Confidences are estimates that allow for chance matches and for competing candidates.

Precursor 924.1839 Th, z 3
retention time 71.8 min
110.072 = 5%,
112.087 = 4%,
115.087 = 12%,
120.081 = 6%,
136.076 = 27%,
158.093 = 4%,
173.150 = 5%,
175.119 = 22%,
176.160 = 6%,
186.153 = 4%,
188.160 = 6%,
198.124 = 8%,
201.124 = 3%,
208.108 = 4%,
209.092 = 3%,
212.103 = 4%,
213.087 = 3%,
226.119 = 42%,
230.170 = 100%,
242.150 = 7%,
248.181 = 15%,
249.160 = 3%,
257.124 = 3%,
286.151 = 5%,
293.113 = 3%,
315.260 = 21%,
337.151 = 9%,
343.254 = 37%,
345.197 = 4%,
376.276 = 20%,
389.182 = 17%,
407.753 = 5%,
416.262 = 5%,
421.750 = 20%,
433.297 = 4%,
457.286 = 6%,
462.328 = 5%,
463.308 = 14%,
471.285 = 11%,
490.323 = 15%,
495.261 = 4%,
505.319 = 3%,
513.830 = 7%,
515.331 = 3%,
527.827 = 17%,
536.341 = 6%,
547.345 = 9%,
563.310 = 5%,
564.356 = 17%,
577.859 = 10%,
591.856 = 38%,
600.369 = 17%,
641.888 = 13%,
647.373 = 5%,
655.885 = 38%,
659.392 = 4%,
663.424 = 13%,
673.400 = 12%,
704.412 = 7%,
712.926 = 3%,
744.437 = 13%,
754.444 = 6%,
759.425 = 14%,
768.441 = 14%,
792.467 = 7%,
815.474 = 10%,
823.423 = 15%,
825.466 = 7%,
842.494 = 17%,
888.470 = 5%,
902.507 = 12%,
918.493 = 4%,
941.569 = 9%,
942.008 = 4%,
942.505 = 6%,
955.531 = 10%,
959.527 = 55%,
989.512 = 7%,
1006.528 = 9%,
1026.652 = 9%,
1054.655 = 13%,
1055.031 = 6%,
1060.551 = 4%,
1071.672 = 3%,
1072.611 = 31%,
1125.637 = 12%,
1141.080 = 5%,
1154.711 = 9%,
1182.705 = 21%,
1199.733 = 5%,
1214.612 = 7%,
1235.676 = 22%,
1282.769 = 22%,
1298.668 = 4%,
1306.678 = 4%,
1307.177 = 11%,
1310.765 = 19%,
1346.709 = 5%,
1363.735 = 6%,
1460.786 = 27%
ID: [TMT6plex]-DRIVEVLQQPQYLGSAAGTVLQR, 0.99
PTMs: a TMT 6/10/11-plex tag on the N-terminus
Protein match: Nitrate import ATP-binding protein NrtC (nrtC, P38045)
Taxon: Synechococcus elongatus
Measured neutral mass: 2769.530 Da
Fragment ions:
175.119  y1
416.262  y3
515.331  y4
673.400  y6
744.437  y7
815.474  y8
902.507  y9
959.527  y10
1072.611  y11
1235.676  y12
1363.735  y13
1460.786  y14
345.197  b1
842.494  b5
421.750  b5++
941.569  b6
471.285  b6++
1054.655  b7
527.827  b7++
1182.705  b8
591.856  b8++
1310.765  b9
655.885  b9++
704.412  b10++
768.441  b11++
158.093  y1-NH3
286.151  y2-NH3
942.505  y10-NH3
1346.709  y13-NH3
242.150  b2-H2O++
825.466  b5-NH3
647.373  b9-NH3++
1026.652  a7
1154.711  a8
1282.769  a9
198.124  int. QP-CO
201.124  int. TV
226.119  int. QP
257.124  int. QQ
389.182  int. PQY
112.087  imm(R-NH3)
136.076  imm(Y)
230.170  intact tag
Further peaks fit a co-eluting peptide: [TMT6plex]-LFGPDETASNRLDAVYEVTSK[TMT6plex] (3+, m/z 924.16): y1 376.276, y2 463.308, b2 490.323, b3 547.345, y3 564.356, y4 663.424, b5 759.425, y5 792.467, b6 888.470, y6 955.531, b7 989.512, b8 1060.551, y8 1125.637

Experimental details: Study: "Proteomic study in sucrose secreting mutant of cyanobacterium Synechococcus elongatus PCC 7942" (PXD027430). Material from Synechococcus elongatus PCC 7942 = FACHB-805 was analysed. Proteomic analysis of a Synechococcus elongatus PCC 7942 strain engineered for inducible sucrose secretion, to see how sucrose export changes the proteome. Samples were TMT-labelled and pooled, so the single run holds several conditions mixed together. Sample conditions: strain: PCC 7942. enzyme=trypsin. Tandem mass spectra were obtained on Q Exactive HF.